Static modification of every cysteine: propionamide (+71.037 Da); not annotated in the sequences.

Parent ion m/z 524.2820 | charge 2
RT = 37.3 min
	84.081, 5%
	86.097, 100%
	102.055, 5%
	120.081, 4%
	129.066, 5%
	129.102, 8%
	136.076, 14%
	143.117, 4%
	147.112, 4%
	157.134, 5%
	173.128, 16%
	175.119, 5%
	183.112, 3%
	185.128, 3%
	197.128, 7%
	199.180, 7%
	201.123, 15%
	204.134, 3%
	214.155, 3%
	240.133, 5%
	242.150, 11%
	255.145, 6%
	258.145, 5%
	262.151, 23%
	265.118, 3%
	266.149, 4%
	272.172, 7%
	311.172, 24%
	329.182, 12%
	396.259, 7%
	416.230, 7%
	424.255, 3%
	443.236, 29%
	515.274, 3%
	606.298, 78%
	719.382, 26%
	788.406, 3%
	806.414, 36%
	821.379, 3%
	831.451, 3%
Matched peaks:
ion	m/z
y1	175.119
y2	272.172
y4	443.236
y5	606.298
y6	719.382
y7	806.414
b2	129.066
b3	242.150
b4	329.182
y2-NH3	255.145
y7-H2O	788.406
b4-H2O	311.172
b5-H2O	424.255
a3	214.155
precursor-H2O²⁺	515.274
internal-LS-CO	173.128
internal-LS-H2O	183.112
internal-LS	201.123
internal-GLS-H2O	240.133
internal-GLS	258.145
immonium L/I	86.097
immonium Y	136.076
Likeliest peptide: AGLSIYGNPR (confident)
Elemental formula: C46H74N14O14
Theoretical neutral mass: 1046.5509 Da
Precursor mass error: -1.4 ppm
Explained intensity: 80%
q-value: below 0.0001
Source protein: Solute carrier family 37 member 4 (SLC37A4, A0A3Q1LIP1)
Position in protein: 291-300
Measured neutral mass: 1046.549 Da
Order not shown by the fragments: A1-G2, G7-N8

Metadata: Species of origin: Bos taurus. Sample details: strain: German Holstein; material: kidney cortex and medulla; medium: total mixed ration, 15% crude protein. Proteolytic enzyme: trypsin. Data acquired on Q Exactive HF.